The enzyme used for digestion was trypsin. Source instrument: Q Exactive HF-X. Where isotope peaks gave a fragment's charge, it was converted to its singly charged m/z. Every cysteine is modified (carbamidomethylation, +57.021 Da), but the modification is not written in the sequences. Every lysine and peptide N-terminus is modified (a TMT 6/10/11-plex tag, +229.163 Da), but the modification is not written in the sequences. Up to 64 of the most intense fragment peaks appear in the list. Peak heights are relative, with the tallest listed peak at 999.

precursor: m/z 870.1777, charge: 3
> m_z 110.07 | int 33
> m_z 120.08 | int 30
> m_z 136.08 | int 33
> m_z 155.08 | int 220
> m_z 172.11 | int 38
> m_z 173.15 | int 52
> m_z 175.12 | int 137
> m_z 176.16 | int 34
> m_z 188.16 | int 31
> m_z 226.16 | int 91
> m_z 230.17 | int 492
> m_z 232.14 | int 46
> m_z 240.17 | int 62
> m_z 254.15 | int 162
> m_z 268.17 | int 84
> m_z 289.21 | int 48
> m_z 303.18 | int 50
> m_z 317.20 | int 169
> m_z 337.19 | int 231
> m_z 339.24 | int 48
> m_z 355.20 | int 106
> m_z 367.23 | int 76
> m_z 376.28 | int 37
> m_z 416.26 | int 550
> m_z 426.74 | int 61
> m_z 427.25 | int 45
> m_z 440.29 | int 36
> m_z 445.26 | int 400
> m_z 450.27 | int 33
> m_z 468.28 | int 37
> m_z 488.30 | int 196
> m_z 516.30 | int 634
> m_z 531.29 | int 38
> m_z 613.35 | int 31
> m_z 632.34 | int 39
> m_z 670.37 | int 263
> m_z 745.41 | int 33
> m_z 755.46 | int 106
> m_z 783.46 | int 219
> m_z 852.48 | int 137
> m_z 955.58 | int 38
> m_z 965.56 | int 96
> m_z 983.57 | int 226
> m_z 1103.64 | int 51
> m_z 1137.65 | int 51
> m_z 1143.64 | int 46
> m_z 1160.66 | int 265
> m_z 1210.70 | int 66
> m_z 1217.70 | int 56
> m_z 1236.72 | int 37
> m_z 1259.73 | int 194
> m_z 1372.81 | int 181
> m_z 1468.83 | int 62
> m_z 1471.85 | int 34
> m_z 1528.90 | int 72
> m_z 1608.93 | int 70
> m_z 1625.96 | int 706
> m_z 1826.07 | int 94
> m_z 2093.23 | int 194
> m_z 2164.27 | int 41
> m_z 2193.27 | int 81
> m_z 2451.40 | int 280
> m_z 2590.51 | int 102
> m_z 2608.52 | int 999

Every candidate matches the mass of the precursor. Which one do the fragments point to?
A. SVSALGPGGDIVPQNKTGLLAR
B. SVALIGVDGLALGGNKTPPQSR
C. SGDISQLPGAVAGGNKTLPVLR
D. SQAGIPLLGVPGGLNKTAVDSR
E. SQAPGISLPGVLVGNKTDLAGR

Choice E, SQAPGISLPGVLVGNKTDLAGR. For the b and y ions, the match counts are 5 for A, 5 for B, 3 for C, 9 for D and 25 for E.

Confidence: confident
What each peak is: 175.12 is y1, 232.14 is y2, 303.18 is y3, 416.26 is y4, 531.29 is y5, 632.34 is y6, 1103.64 is y8, 1160.66 is y9, 1259.73 is y10, 1372.81 is y11, 1528.90 is y13, 1625.96 is y14, 1826.07 is y16, 2093.23 is y19, 2164.27 is y20, 317.20 is b1, 445.26 is b2, 516.30 is b3, 613.35 is b4, 670.37 is b5, 783.46 is b6, 983.57 is b8, 1137.65 is b10, 1236.72 is b11, 2193.27 is b18, 1143.64 is y9-NH3, 1608.93 is y14-NH3, 427.25 is b2-H2O, 852.48 is b7-H2O, 965.56 is b8-H2O, 289.21 is a1, 488.30 is a3, 755.46 is a6, 955.58 is a8, 2608.52 is parent, 155.08 is int(PG), 254.15 is int(PGV), 268.17 is int(PGI), 355.20 is int(PGIS), 367.23 is int(LPGV), 468.28 is int(PGISL), 230.17 is tag ion